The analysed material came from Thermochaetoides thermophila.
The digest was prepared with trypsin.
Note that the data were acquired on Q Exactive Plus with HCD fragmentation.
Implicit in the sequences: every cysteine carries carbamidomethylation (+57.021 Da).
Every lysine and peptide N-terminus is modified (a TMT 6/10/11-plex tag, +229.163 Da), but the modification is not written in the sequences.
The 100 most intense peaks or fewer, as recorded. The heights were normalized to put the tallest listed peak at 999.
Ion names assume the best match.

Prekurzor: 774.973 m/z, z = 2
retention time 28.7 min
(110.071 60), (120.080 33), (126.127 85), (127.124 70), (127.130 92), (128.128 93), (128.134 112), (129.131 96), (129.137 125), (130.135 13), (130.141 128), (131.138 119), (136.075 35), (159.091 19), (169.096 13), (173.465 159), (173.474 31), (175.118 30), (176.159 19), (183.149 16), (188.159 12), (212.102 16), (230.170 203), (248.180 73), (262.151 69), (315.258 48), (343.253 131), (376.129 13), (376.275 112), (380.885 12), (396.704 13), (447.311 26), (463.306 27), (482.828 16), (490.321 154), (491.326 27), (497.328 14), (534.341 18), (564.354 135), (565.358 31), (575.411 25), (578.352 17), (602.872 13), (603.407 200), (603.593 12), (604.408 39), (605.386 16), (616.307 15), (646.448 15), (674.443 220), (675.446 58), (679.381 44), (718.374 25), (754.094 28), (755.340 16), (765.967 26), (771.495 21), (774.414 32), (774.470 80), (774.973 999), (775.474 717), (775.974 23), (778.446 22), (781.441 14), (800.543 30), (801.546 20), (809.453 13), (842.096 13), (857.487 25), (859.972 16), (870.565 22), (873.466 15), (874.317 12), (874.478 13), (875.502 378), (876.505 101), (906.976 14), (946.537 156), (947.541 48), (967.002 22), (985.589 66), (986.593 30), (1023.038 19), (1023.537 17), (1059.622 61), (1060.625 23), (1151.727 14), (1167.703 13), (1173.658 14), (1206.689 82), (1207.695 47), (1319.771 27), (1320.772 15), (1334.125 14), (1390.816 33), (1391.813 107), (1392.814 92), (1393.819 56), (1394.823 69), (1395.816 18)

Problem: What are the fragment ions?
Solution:
376.28,y1 +K
463.31,y2 +S
564.35,y3 +T
679.38,y4 +D
778.45,y5 +V
875.50,y6 +P
946.54,y7 +A
1059.62,y8 +L
1206.69,y9 +F
343.25,b1 +L
490.32,b2 +F
603.41,b3 +L
674.44,b4 +A
771.50,b5 +P
870.57,b6 +V
985.59,b7 +D
1173.66,b9 +TS
857.49,y6-H2O
315.26,a1
575.41,a3
646.45,a4
765.97,precursor-H2O(2+)
774.97,precursor(2+)
169.10,int. AP
120.08,imm F
230.17,cleaved tag
126.13,reporter
127.12,reporter
127.13,reporter
128.13,reporter
128.13,reporter
129.13,reporter
129.14,reporter
130.14,reporter
130.14,reporter
131.14,reporter
491.33,b2 isotope
565.36,y3 isotope
604.41,b3 isotope
675.45,b4 isotope
775.47,precursor(2+) isotope
775.97,precursor(2+) 2nd isotope
876.51,y6 isotope
947.54,y7 isotope
986.59,b7 isotope
1060.63,y8 isotope
1207.70,y9 isotope

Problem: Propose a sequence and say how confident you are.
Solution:
- LFLAPVDTSK (0.99)